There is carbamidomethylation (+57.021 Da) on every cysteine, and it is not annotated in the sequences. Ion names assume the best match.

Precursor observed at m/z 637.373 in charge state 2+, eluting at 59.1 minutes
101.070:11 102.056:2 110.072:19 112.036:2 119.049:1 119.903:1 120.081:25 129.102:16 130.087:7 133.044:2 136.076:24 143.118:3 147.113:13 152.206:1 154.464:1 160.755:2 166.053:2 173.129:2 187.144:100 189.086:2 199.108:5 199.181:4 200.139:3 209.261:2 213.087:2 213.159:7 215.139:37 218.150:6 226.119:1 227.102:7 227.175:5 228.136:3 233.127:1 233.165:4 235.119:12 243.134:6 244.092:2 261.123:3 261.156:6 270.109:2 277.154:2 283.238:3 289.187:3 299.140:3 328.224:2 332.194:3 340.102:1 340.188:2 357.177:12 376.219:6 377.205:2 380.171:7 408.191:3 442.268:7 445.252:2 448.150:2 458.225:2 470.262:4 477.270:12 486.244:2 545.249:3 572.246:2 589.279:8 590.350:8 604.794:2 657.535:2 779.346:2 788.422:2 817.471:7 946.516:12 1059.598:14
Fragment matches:
mz,ion
147.11,y_1 +K
218.15,y_2 +A
289.19,y_3 +A
376.22,y_4 +S
477.27,y_5 +T
590.35,y_6 +L
817.47,y_8 +NI
946.52,y_9 +E
1059.60,y_10 +L
215.14,b_2 +TI
328.22,b_3 +L
129.10,y_1-H2O
130.09,y_1-NH3
200.14,y_2-H2O
187.14,a_2
189.09,internal-TS
199.18,internal-IL-CO
227.18,internal-IL
228.14,internal-NI
243.13,internal-LE
244.09,internal-EN
357.18,internal-LEN
442.27,internal-NILT
470.26,internal-ILEN
102.06,immonium E
Best match: TILENILTSAAK (very strong)
Modifications: none | Calculated mass: 1272.7289 Da | Share of listed intensity explained: 59% | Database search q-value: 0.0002

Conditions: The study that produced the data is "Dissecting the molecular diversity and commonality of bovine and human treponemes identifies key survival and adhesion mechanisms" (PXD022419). Conditions of this sample: organism: Treponema pedis; material: cell pellet. Digest: trypsin. What were the spectra measured on? Q Exactive.